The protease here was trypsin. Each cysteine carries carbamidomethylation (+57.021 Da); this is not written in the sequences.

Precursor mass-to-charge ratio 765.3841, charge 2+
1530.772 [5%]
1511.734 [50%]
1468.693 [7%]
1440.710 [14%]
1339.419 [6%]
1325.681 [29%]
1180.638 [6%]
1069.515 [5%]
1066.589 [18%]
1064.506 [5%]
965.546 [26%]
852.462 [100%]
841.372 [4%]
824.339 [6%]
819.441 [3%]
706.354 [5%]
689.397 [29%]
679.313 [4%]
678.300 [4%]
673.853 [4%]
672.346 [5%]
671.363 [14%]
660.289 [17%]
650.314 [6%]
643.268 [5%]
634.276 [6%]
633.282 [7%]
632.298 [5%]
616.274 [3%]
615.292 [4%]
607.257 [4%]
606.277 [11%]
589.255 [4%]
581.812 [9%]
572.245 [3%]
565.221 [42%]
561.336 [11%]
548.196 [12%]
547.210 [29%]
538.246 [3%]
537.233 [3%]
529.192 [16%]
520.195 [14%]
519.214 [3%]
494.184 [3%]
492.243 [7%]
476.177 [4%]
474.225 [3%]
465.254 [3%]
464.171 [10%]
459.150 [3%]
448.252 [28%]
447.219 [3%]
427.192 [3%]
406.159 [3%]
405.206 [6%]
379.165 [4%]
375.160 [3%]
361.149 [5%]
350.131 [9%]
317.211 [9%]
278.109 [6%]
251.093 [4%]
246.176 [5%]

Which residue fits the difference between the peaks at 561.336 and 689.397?
The spacing comes out at 128.061. That corresponds to glutamine (Q), residue mass 128.059.

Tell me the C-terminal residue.
The residue is lysine (K).

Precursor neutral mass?
1528.754 Da, calculated as (m/z − 1.00728) × 2.

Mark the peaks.
  246.176 y2
  278.109 YN internal
  317.211 y3
  350.131 b3
  448.252 y4
  464.171 b4
  492.243 YNTI internal
  494.184 DYNT internal
  547.210 b5-H2O
  548.196 b5-NH3
  561.336 y5
  565.221 b5
  581.812 y10-H2O^2
  650.314 a6
  660.289 b6-H2O
  672.346 y11^2
  678.300 b6
  689.397 y6
  824.339 b7-NH3
  841.372 b7
  852.462 y7
  965.546 y8
  1064.506 b9-H2O
  1066.589 y9
  1180.638 y10
  1325.681 y11-H2O
  1440.710 y12-H2O

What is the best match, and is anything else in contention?
ADYNTIYQLMAVK (very strong, 99%)

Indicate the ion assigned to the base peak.
The signal at m/z 852.462 is annotated y7: the last 7 residues (YQLMAVK), charge 1+.